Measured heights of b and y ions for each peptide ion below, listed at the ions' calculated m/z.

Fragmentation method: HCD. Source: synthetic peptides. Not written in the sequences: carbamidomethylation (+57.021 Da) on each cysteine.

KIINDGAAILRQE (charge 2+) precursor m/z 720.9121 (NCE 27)
1) 242.186 : 26 b2
2) 276.119 : 4 y2
3) 355.270 : 27 b3
4) 432.220 : 22 y3
5) 469.313 : 5 b4
6) 545.304 : 35 y4
7) 583.356 : 20 b11^2
8) 584.340 : 43 b5
9) 600.323 : 5 y11^2
10) 647.385 : 14 b12^2
11) 656.865 : 8 y12^2
12) 658.388 : 22 y5
13) 712.399 : 80 b7
14) 729.425 : 34 y6
15) 783.436 : 12 b8
16) 800.462 : 17 y7
17) 857.484 : 86 y8
18) 896.520 : 13 b9
19) 972.511 : 40 y9
20) 1009.604 : 9 b10
21) 1086.554 : 89 y10
22) 1199.638 : 100 y11
23) 1312.722 : 22 y12

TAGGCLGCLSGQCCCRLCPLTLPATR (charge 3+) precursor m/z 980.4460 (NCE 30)
1) 173.092 : 6 b2
2) 175.119 : 5 y1
3) 444.257 : 7 y4
4) 447.166 : 3 b5
5) 560.250 : 2 b6
6) 649.374 : 2 y11^2
7) 658.388 : 2 y6
8) 809.405 : 3 y13^2
9) 868.525 : 11 y8
10) 889.420 : 14 y14^2
11) 953.449 : 8 y15^2
12) 981.960 : 42 y16^2
13) 1025.476 : 67 y17^2
14) 1028.556 : 3 y9
15) 1082.018 : 32 y18^2
16) 1162.033 : 29 y19^2
17) 1190.544 : 100 y20^2
18) 1247.086 : 32 y21^2
19) 1327.102 : 7 y22^2
20) 1355.612 : 2 y23^2
21) 1384.123 : 12 y24^2

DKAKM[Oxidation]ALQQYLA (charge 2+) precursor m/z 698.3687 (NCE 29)
1) 203.139 : 41 y2
2) 244.129 : 23 b2
3) 315.166 : 15 b3
4) 366.202 : 16 y3
5) 387.713 : 3 b7^2
6) 443.261 : 9 b4
7) 451.742 : 16 b8^2
8) 494.261 : 9 y4
9) 515.771 : 63 b9^2
10) 541.289 : 5 y9^2
11) 590.297 : 14 b5
12) 597.303 : 100 b10^2
13) 640.855 : 4 y11^2
14) 653.845 : 50 b11^2
15) 661.334 : 15 b6
16) 774.418 : 32 b7
17) 902.476 : 33 b8
18) 1030.535 : 33 b9
19) 1081.571 : 4 y9
20) 1152.608 : 5 y10
21) 1193.598 : 17 b10

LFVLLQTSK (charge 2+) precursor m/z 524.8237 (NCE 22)
1) 147.113 : 2 y1
2) 234.145 : 2 y2
3) 261.160 : 76 b2
4) 335.193 : 5 y3
5) 360.228 : 25 b3
6) 394.747 : 8 y7^2
7) 463.251 : 10 y4
8) 468.282 : 4 y8^2
9) 473.312 : 8 b4
10) 576.335 : 28 y5
11) 586.396 : 4 b5
12) 689.419 : 50 y6
13) 714.455 : 2 b6
14) 788.488 : 100 y7
15) 815.503 : 1 b7
16) 935.556 : 12 y8

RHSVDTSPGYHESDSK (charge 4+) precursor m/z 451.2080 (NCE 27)
1) 147.113 : 10 y1
2) 147.587 : 9 b2^2
3) 191.103 : 17 b3^2
4) 234.145 : 69 y2
5) 240.638 : 10 b4^2
6) 294.167 : 22 b2
7) 298.151 : 48 b5^2
8) 340.486 : 9 y9^3
9) 348.675 : 17 b6^2
10) 349.172 : 8 y3
11) 351.656 : 9 y6^2
12) 381.199 : 35 b3
13) 392.191 : 12 b7^2
14) 433.188 : 2 y7^2
15) 436.204 : 8 y4
16) 456.209 : 4 b12^3
17) 461.699 : 3 y8^2
18) 469.228 : 5 b9^2
19) 480.268 : 13 b4
20) 510.225 : 100 y9^2
21) 523.562 : 6 b14^3
22) 552.573 : 2 b15^3
23) 553.741 : 29 y10^2
24) 565.246 : 11 y5
25) 595.295 : 18 b5
26) 604.265 : 13 y11^2
27) 661.778 : 32 y12^2
28) 696.342 : 9 b6
29) 702.305 : 12 y6
30) 783.374 : 10 b7
31) 784.840 : 2 b14^2
32) 865.369 : 4 y7
33) 922.390 : 8 y8
34) 937.449 : 3 b9
35) 1019.443 : 17 y9
36) 1106.475 : 4 y10